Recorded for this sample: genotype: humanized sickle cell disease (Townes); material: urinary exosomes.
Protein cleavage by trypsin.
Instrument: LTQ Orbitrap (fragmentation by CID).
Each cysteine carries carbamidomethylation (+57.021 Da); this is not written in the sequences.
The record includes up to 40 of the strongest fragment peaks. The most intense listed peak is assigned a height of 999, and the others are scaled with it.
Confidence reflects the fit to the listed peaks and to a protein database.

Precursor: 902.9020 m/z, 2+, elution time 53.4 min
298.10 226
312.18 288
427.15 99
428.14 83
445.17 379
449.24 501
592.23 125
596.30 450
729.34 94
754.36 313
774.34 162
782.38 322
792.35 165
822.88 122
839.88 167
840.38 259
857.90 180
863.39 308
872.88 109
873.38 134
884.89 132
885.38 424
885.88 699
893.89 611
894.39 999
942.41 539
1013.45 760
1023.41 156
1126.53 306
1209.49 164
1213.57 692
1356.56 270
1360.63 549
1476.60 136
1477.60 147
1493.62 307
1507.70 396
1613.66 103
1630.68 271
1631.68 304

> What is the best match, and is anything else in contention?
CHFFSLACWFHHR, probability 0.99

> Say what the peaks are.
y2 = 312.18, y3 = 449.24, y4 = 596.30, y5 = 782.38, y6 = 942.41, y7 = 1013.45, y8 = 1126.53, y9 = 1213.57, y10 = 1360.63, y11 = 1507.70, y11++ = 754.36, y12++ = 822.88, b2 = 298.10, b3 = 445.17, b4 = 592.23, b6 = 792.35, b7 = 863.39, b8 = 1023.41, b9 = 1209.49, b10 = 1356.56, b11 = 1493.62, b12 = 1630.68, b3-H2O = 427.15, b6-H2O = 774.34, prec-H2O++ = 893.89, prec-NH3++ = 894.39, b12 isotope = 1631.68

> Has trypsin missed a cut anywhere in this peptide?
Missed cleavages: none.